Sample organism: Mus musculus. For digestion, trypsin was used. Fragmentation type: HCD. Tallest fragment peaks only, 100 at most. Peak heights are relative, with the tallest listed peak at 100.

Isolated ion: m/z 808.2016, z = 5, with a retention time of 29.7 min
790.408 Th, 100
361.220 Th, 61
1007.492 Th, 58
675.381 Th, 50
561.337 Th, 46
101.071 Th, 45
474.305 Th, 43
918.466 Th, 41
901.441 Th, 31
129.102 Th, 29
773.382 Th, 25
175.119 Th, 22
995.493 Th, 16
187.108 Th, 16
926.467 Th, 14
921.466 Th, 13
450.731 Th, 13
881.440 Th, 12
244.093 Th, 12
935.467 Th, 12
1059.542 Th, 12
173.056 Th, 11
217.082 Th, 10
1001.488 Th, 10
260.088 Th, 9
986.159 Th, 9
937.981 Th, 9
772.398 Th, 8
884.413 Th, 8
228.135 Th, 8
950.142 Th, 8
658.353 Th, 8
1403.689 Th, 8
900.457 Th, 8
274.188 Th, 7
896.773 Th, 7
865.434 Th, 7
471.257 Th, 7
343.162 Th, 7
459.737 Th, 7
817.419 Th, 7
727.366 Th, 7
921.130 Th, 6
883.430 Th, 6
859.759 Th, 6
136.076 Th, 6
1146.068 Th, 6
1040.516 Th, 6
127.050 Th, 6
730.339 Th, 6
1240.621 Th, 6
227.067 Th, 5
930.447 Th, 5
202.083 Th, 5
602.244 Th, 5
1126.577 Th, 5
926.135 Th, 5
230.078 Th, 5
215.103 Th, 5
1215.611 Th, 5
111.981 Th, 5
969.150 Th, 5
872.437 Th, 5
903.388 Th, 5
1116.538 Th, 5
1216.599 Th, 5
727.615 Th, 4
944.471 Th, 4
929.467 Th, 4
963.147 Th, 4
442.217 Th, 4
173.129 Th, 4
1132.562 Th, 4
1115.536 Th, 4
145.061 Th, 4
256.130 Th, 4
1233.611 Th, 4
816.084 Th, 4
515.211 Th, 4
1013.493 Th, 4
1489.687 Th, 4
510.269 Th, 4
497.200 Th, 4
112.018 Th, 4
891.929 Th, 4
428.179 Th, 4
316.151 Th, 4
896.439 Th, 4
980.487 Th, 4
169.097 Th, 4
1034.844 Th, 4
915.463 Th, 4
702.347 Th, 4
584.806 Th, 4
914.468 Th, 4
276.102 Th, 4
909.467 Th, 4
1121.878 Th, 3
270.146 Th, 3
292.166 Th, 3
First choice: GDSPASSKPVSINYKTEIDKPSQM[+15.9949]QVTDVQDNSISVR (0.99)
Mods: oxidation on M24
Precursor error: +0.5 ppm
Intensity explained: 79%
Protein match: Fibronectin (Fn1, P11276)
Species: Mus musculus
Stretches of unproven order: G1-D2, P4-A5, P9-V10, K15-E17, P21-Q23, Q25-V26
Assignments:
101.07  Q immonium
136.08  Y immonium
145.06  a2
169.10  internal-PA
173.06  b2
175.12  y1
187.11  internal-VS
202.08  internal-NS
215.10  internal-DV
217.08  internal-TD
228.14  internal-IN
230.08  internal-DN
244.09  internal-QD
256.13  internal-SPA
260.09  b3
274.19  y2
276.10  internal-QM[+15.9949]
292.17  internal-YK
316.15  internal-VTD
343.16  internal-DVQ
361.22  y3
428.18  b5
450.73  y8-H2O^2
459.74  y8^2
471.26  internal-PASSK
474.31  y4
497.20  b6-H2O
515.21  b6
561.34  y5
602.24  b7
658.35  y6-NH3
675.38  y6
702.35  b14^2
730.34  b8
772.40  y7-H2O
773.38  y7-NH3
790.41  y7
859.76  b24^3
872.44  b17-H2O^2
881.44  b17^2
900.46  y8-H2O
901.44  y8-NH3
918.47  y8
926.47  b10
929.47  b18-NH3^2
935.47  b26^3
937.98  b18^2
969.15  b27^3
995.49  b19^2
1007.49  b28^3
1013.49  b11
1040.52  b29^3
1059.54  b20^2
1115.54  y10-NH3
1116.54  y10-NH3+i
1126.58  b12
1132.56  y10
1215.61  b23^2
1233.61  y11
1240.62  b13
1403.69  b14